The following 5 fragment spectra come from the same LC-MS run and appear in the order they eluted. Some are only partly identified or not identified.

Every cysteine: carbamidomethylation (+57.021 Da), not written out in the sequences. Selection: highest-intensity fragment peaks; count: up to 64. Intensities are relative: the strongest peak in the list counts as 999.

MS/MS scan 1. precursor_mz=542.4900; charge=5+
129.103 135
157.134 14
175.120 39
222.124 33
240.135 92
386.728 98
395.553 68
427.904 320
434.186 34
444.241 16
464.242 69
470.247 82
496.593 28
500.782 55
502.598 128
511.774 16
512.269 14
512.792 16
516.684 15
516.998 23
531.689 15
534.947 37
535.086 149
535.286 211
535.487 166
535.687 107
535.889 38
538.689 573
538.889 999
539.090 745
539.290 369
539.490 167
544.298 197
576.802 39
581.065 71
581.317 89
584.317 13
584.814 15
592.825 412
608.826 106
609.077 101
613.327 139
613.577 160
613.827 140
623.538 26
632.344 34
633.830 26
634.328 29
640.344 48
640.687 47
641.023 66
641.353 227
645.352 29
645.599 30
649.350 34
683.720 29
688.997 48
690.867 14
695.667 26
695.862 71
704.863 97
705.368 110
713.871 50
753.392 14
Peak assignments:
175.120 y1 +R
386.728 y6++
444.241 y7++ +D
500.782 y8++ +L
544.298 y9++ +S
592.825 y10++ +P
395.553 y10+++
641.353 y11++ +P
427.904 y11+++
640.687 y16+++
649.350 b11++
713.871 b12++ +E
584.317 y10-NH3++
632.344 y11-H2O++
240.135 b2-H2O
640.344 b11-H2O++
704.863 b12-H2O++
753.392 b13-H2O++
538.689 p-H2O^5
538.889 p-NH3^5
539.090 p-NH3^5 isotope
539.290 p-NH3^5 2nd isotope
539.490 p-NH3^5 3rd isotope
584.814 y10-NH3++ isotope
641.023 y16+++ isotope
705.368 b12-H2O++ isotope
Possible peptides:
#1 EKEGSEKQRPKEPPSLDQLRAER at M+1	90%
Share of listed intensity explained: 66%
Backbone bonds with an ion: 9 of 22
From protein: Leukocyte receptor cluster member 1 (LENG1, Q96BZ8)
Location: 181-203

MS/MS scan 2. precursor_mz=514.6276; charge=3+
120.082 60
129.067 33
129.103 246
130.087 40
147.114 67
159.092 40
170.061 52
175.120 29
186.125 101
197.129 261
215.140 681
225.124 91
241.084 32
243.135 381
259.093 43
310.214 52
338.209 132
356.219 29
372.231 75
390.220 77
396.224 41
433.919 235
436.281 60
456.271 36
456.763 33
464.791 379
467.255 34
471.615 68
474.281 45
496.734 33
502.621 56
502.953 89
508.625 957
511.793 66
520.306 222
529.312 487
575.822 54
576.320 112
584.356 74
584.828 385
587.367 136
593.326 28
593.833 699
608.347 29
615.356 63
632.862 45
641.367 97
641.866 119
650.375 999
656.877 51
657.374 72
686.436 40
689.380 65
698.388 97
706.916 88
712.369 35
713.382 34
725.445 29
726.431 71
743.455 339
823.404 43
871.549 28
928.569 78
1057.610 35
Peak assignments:
147.114 y1 +K
474.281 y4 +RGN
587.367 y5 +I
686.436 y6 +V
743.455 y7 +G
372.231 y7++
871.549 y8 +K
436.281 y8++
928.569 y9 +G
464.791 y9++
1057.610 y10 +E
529.312 y10++
593.833 y11++ +E
396.224 y11+++
650.375 y12++ +L
433.919 y12+++
706.916 y13++ +L
471.615 y13+++
243.135 b2 +EL
356.219 b3 +L
641.367 b12++
698.388 b13++ +N
129.103 y1-H2O
130.087 y1-NH3
456.271 y4-H2O
726.431 y7-NH3
520.306 y10-H2O++
584.828 y11-H2O++
641.866 y12-NH3++
225.124 b2-H2O
338.209 b3-H2O
467.255 b4-H2O
689.380 b13-H2O++
215.140 a2
508.625 p-H2O+++
186.125 internal GK
241.084 internal EE-H2O
259.093 internal EE
Possible peptides:
#1 ELLEEGKGVIRGNK	99%
Share of listed intensity explained: 83%
Backbone bonds with an ion: 12 of 13
From protein: Leukocyte receptor cluster member 1 (LENG1, Q96BZ8)
Location: 81-94

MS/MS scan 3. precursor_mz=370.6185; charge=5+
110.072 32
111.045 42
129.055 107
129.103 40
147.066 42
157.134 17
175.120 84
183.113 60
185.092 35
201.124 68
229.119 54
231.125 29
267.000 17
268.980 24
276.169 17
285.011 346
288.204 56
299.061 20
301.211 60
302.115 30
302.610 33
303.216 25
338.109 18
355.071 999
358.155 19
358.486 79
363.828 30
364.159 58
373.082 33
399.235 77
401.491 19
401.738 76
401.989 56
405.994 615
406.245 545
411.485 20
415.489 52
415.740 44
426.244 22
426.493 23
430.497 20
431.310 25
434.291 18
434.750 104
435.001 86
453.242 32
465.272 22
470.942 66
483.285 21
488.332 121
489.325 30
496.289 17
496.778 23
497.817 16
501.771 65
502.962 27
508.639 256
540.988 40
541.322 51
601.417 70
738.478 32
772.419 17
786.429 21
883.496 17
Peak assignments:
175.120 y1 +R
303.216 y2 +K
431.310 y3 +K
488.332 y4 +G
601.417 y5 +L
301.211 y5++
738.478 y6 +H
497.817 y8++ +QK
470.942 y11+++ +REM
508.639 y12+++ +L
540.988 y13+++ +P
229.119 b2 +LD
201.124 a2
110.072 imm. H
541.322 y13+++ isotope
Possible peptides:
#1 LDPLREMQKHLGKKR	99%
Share of listed intensity explained: 19%
Backbone bonds with an ion: 10 of 14
From protein: Leukocyte receptor cluster member 1 (LENG1, Q96BZ8)
Location: 154-168

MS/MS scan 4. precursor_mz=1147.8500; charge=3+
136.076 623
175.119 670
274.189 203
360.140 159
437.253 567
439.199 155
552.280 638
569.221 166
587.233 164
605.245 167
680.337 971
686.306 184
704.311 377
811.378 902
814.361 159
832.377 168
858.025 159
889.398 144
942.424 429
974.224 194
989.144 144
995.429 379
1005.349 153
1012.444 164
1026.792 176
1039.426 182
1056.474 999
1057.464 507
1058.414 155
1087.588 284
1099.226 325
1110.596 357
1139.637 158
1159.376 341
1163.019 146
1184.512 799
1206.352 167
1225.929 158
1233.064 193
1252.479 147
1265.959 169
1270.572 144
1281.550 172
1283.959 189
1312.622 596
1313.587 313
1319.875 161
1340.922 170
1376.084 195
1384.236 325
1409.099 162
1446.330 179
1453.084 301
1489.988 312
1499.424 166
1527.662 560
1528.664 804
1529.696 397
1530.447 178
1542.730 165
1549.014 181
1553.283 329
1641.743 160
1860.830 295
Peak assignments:
175.119 y1 +R
274.189 y2 +V
437.253 y3 +Y
552.280 y4 +D
680.337 y5 +Q
811.378 y6 +M
942.424 y7 +M
1056.474 y8 +N
1184.512 y9 +Q
1527.662 y12 +SQQ
1860.830 y15 +GYL
1012.444 y16++ +Y
360.140 b3 +TEE
605.245 b6 +SSA
704.311 b7 +V
832.377 b8 +Q
995.429 b9 +Y
1270.572 b11 +FQ
1039.426 y8-NH3
587.233 b6-H2O
686.306 b7-H2O
814.361 b8-H2O
439.199 internal QYF
136.076 imm. Y
1528.664 y12 isotope
Possible peptides:
#1 TEESSAVQYFQFYGYLSQQQNMMQDYVR at M+1	75%
#2 TEESSAVQYFQFYGYLSQQ[+0.9840]QNMMQDYVR	15%
From protein: Histone-arginine methyltransferase CARM1 (CARM1, Q86X55)
Location: 141-168

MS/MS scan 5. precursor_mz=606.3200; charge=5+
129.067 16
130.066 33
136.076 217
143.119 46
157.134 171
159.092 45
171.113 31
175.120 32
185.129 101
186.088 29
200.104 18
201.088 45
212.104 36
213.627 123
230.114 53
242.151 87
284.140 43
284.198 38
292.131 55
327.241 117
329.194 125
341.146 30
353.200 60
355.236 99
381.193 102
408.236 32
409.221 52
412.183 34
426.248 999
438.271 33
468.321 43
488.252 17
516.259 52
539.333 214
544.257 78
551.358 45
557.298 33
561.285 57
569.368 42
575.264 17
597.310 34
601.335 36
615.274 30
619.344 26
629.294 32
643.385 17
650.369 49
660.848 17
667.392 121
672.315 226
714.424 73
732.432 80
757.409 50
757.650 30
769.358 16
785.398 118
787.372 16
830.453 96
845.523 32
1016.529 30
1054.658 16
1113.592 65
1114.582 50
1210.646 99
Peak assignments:
175.120 y1 +R
329.194 y3 +PG
426.248 y4 +P
213.627 y4++
539.333 y5 +L
667.392 y6 +Q
830.453 y7 +Y
1016.529 y8 +W
1113.592 y9 +P
557.298 y9++
1210.646 y10 +P
185.129 b2 +AL
242.151 b3 +G
355.236 b4 +I
468.321 b5 +L
569.368 b6 +T
732.432 b7 +Y
845.523 b8 +L
408.236 y4-H2O
409.221 y4-NH3
650.369 y6-NH3
597.310 y10-NH3++
551.358 b6-H2O
714.424 b7-H2O
157.134 a2
327.241 a4
143.119 internal LG-CO
171.113 internal LG
186.088 internal GQ
200.104 internal AQ
201.088 internal AE
212.104 internal QT-H2O
230.114 internal QT
284.140 internal PW
284.198 internal LGI
292.131 internal YQ
381.193 internal PPW
544.257 internal PPWY
575.264 internal PWYQ
672.315 internal PPWYQ
785.398 internal PPWYQL
136.076 imm. Y
159.092 imm. W
Possible peptides:
#1 ALGILTYLGQSAAEAQTQPPWYQLPPGR at M+1	30%
#2 ALGILTYLGQSAAEAQTQ[+0.9840]PPWYQLPPGR	20%
#3 ALGILTYLGQSAAEAQ[+0.9840]TQPPWYQLPPGR	20%
#4 ALGILTYLGQ[+0.9840]SAAEAQTQPPWYQLPPGR	15%
From protein: Leukocyte receptor cluster member 1 (LENG1, Q96BZ8)
Location: 110-137

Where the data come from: Species sampled: Homo sapiens. Cleaved with trypsin. Fragmentation technique: HCD.